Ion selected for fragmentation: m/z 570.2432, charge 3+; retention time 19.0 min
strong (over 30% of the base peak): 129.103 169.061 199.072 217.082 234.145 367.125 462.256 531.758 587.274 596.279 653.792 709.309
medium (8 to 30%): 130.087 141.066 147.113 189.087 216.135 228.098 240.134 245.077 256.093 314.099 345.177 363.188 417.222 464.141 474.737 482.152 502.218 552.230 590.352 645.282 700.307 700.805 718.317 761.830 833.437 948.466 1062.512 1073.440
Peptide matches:
1. EGSEDENDNEKVESK (prob. 0.99)
PTMs: none
Theoretical neutral mass: 1707.7071 Da
Error: +0.4 ppm
Share of listed intensity explained: 84%
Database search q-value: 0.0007
Measured neutral mass: 1707.708 Da
Residues whose order the peaks leave open: E1-G2, N9-E10
Annotated peaks: 653.792 y11²⁺, 234.145 y2, 129.103 y1-H2O, 709.309 y12-H2O²⁺, 531.758 y9²⁺, 217.082 internal SE, 587.274 y10-H2O²⁺, 596.279 y10²⁺, 169.061 b2-H2O, 462.256 y4, 199.072 internal SE-H2O, 147.113 y1, 363.188 y3, 256.093 b3-H2O, 189.087 internal SE-CO, 245.077 internal ED, 590.352 y5, 345.177 y3-H2O, 718.317 y12²⁺, 761.830 y13²⁺, 474.737 y8²⁺, 833.437 y7, 130.087 y1-NH3, 417.222 y7²⁺, 1062.512 y9, 216.135 y2-H2O, 645.282 y11-NH3²⁺, 948.466 y8

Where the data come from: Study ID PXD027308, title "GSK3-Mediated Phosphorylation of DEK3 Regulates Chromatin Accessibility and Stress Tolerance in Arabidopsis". Species: Arabidopsis thaliana. The sample: material: seedling nuclei; time: 10 days old; genotype: DEK3 T313A-GFP (phospho-null); treatment: GFP immunoprecipitation; extract: anti-GFP pull-down of cross-linked nuclear extract. The enzyme used for digestion was trypsin. Fragment spectra were generated by HCD and measured on Q Exactive.